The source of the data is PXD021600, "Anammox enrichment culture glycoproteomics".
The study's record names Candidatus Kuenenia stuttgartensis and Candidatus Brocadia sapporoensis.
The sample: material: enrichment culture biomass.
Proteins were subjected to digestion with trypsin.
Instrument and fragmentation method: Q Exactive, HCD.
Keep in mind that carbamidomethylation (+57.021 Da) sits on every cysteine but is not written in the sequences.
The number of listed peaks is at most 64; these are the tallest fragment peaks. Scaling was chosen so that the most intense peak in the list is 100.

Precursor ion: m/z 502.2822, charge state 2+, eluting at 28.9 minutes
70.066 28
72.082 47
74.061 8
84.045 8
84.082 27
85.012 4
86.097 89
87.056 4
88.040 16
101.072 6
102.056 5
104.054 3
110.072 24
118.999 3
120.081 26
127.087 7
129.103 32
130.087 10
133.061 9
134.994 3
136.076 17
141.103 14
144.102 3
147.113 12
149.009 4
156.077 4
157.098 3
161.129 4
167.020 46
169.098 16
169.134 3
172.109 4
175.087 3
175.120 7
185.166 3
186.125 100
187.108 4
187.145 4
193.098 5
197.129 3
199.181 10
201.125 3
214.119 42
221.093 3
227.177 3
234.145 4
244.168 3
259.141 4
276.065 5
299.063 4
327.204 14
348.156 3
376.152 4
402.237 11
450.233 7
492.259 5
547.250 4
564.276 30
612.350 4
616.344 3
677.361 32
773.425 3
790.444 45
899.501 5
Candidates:
- NVLINSSSR[+14.0157] - leaning
Measured neutral mass: 1002.550 Da
Interpreted peaks: immonium V at 72.082, immonium L/I at 86.097, a1 at 87.056, y1-NH3 at 172.109, a2 at 186.125, internal LI-CO at 199.181, b2 at 214.119, internal LI at 227.177, y2-NH3 at 259.141, b3 at 327.204, y4 at 450.233, y5-NH3 at 547.250, y5 at 564.276, y6 at 677.361, y7-NH3 at 773.425, y7 at 790.444